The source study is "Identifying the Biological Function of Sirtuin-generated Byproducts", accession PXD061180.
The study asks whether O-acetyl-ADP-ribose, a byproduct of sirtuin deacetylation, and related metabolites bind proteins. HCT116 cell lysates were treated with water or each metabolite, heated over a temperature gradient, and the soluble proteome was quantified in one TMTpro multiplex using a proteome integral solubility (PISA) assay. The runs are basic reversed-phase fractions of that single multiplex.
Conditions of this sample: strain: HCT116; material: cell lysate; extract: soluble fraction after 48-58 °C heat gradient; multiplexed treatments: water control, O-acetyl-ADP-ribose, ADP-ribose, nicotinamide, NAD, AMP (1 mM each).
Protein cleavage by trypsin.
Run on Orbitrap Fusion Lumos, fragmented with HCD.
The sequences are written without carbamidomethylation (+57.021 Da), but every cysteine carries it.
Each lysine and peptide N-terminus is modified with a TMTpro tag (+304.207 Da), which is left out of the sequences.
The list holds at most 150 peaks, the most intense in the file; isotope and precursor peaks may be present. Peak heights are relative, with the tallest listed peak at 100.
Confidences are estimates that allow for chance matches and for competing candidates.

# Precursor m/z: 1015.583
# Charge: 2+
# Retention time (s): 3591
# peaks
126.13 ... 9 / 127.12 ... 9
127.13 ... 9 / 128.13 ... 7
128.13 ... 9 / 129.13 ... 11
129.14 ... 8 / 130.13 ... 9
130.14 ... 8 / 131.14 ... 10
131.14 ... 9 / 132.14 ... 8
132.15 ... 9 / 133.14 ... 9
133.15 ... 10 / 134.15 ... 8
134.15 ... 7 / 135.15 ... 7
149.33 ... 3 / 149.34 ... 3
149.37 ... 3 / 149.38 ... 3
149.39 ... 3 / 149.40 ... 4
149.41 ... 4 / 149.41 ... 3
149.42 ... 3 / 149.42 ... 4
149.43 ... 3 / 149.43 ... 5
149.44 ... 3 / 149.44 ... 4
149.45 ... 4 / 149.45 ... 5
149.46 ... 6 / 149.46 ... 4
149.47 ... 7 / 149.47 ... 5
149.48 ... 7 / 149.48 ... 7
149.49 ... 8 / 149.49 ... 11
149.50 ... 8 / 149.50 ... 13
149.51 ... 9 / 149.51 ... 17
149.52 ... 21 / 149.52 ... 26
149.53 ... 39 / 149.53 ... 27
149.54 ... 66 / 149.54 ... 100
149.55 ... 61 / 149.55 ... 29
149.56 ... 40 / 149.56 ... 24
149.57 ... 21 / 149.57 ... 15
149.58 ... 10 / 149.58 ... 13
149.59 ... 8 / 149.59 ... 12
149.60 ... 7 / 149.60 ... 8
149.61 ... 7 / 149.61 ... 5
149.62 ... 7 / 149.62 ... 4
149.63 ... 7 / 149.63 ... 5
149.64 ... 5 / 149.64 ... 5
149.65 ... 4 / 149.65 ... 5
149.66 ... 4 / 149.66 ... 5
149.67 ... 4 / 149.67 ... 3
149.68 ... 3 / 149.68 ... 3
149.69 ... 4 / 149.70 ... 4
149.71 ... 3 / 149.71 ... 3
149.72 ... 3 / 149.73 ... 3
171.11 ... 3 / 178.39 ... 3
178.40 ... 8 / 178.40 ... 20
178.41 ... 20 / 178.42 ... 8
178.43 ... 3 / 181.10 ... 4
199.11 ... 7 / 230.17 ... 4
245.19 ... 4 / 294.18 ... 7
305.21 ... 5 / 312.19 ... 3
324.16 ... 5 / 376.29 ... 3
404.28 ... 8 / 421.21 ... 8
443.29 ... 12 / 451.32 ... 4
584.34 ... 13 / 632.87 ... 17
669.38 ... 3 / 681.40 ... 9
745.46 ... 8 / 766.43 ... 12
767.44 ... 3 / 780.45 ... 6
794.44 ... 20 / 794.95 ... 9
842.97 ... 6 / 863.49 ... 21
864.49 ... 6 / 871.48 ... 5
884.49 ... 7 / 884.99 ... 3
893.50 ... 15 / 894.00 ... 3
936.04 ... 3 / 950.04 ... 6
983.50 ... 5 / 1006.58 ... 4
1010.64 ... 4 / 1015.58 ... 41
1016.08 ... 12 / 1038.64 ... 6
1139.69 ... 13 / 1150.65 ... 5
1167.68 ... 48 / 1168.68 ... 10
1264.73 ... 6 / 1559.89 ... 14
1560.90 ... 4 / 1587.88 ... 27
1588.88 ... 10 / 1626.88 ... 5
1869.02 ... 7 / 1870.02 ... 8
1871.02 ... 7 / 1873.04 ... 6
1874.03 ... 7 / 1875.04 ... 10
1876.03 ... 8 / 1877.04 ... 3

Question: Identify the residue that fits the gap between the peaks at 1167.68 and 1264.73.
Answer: Spacing 97.05 -> proline (P), residue mass 97.05.

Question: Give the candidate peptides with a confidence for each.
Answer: VGQRPPVEPPPEPTLL [0.99]

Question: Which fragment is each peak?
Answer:
m/z 245.19: y2
m/z 443.29: y4
m/z 669.38: y6
m/z 766.43: y7
m/z 863.49: y8
m/z 1626.88: y15
m/z 404.28: b1
m/z 745.46: b4
m/z 1038.64: b7
m/z 1167.68: b8
m/z 584.34: b8^2
m/z 1264.73: b9
m/z 632.87: b9^2
m/z 681.40: b10^2
m/z 1587.88: b12
m/z 794.44: b12^2
m/z 842.97: b13^2
m/z 893.50: b14^2
m/z 950.04: b15^2
m/z 1150.65: b8-NH3
m/z 884.49: b14-H2O^2
m/z 376.29: a1
m/z 1010.64: a7
m/z 1139.69: a8
m/z 1559.89: a12
m/z 1006.58: precursor-H2O^2
m/z 1015.58: precursor^2
m/z 294.18: PPV internal
m/z 312.19: PTL internal
m/z 324.16: EPP internal
m/z 421.21: EPPP internal
m/z 305.21: intact tag
m/z 126.13: reporter
m/z 127.12: reporter
m/z 127.13: reporter
m/z 128.13: reporter
m/z 128.13: reporter
m/z 129.13: reporter
m/z 129.14: reporter
m/z 130.13: reporter
m/z 130.14: reporter
m/z 131.14: reporter
m/z 131.14: reporter
m/z 132.14: reporter
m/z 132.15: reporter
m/z 133.14: reporter
m/z 133.15: reporter
m/z 134.15: reporter
m/z 134.15: reporter
m/z 135.15: reporter
m/z 767.44: y7 M+1
m/z 794.95: b12^2 M+1
m/z 864.49: y8 M+1
m/z 884.99: b14-H2O^2 M+1
m/z 894.00: b14^2 M+1
m/z 1016.08: precursor^2 M+1
m/z 1168.68: b8 M+1
m/z 1560.90: a12 M+1
m/z 1588.88: b12 M+1

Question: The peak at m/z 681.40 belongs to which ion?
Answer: The ion b10^2 accounts for m/z 681.40: the first 10 residues (VGQRPPVEPP), charge 2+.

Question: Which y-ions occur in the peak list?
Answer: y2, y4, y6, y7, y8 and y15.

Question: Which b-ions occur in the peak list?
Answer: b1, b4, b7, b8, b9, b10, b12, b13, b14 and b15.